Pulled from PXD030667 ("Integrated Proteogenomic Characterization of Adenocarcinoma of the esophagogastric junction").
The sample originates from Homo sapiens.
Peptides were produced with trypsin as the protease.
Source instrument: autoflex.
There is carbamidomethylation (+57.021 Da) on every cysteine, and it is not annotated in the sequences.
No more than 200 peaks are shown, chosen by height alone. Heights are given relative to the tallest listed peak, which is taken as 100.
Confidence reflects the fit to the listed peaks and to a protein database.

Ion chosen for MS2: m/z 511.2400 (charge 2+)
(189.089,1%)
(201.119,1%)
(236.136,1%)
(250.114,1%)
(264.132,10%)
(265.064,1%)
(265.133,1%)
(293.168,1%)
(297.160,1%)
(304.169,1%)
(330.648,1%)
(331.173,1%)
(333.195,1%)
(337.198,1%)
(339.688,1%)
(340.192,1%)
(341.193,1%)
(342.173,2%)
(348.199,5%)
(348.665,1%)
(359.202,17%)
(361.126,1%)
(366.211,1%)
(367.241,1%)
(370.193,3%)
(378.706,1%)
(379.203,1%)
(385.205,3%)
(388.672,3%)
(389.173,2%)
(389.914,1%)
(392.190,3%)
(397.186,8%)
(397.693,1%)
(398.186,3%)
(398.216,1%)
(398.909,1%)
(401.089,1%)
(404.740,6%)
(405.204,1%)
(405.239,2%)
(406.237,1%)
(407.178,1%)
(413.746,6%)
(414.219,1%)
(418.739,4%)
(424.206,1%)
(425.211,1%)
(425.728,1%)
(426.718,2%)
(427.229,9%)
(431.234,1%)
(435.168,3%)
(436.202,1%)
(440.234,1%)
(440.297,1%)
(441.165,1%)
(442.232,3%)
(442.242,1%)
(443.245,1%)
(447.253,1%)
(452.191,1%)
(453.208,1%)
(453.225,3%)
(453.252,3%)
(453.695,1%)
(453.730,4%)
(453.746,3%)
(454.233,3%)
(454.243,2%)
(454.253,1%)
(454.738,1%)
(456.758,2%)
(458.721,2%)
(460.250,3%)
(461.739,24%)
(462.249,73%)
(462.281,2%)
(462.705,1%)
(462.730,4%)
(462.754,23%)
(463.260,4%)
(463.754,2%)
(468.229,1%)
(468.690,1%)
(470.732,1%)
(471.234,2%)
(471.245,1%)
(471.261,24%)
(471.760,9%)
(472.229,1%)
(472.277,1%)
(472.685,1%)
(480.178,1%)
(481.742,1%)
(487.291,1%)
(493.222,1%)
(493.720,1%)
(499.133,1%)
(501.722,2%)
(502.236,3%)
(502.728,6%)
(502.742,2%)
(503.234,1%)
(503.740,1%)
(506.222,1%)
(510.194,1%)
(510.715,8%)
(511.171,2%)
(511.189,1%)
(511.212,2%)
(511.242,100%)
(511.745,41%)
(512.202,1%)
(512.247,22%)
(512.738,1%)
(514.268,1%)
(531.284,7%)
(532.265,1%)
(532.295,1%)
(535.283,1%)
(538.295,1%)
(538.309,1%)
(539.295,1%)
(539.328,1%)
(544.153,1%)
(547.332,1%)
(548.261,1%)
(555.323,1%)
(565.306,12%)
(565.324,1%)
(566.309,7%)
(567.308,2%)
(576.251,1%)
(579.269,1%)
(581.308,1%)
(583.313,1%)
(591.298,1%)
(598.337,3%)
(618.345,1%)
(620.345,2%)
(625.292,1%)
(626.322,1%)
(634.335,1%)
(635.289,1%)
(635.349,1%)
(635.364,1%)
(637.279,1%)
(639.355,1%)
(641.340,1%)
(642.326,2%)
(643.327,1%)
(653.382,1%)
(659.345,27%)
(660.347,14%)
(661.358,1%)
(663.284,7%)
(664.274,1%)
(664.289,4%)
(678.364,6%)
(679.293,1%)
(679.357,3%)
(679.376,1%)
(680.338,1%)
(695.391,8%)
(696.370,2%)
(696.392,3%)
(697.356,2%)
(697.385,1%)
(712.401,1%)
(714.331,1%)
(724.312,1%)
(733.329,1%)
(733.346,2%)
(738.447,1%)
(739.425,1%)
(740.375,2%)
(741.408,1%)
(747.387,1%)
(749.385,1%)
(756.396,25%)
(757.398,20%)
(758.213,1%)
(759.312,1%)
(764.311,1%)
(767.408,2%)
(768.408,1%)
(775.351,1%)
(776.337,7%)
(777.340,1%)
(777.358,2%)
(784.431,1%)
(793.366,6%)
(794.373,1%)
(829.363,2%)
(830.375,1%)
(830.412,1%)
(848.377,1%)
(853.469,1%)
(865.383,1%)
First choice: VT[Phospho]PSTPSPR
Certainty: 35%
Could also be: VTPST[Phospho]PSPR (prob. 30%)
Measured neutral mass: 1020.465 Da
Fragment assignments (best match): 341.193 [y3-H2O]; 342.173 [y3-NH3]; 359.202 [y3]; 462.249 [precursor-H3PO4(2+)]; 502.236 [precursor-H2O(2+)]; 502.728 [precursor-NH3(2+)]; 502.742 [precursor-H2O(2+)+i]; 503.234 [precursor-NH3(2+)+i]; 503.740 [precursor-NH3(2+)+2i]; 511.242 [precursor(2+)]; 511.745 [precursor(2+)+i]; 512.247 [precursor(2+)+2i]; 539.295 [y5-H2O]; 565.306 [b6-H3PO4]; 566.309 [b6-H3PO4+i]; 567.308 [b6-H3PO4+2i]; 626.322 [y6-H2O]; 663.284 [b6]; 664.289 [b6+i]; 749.385 [b8-H3PO4]; 829.363 [b8-H2O]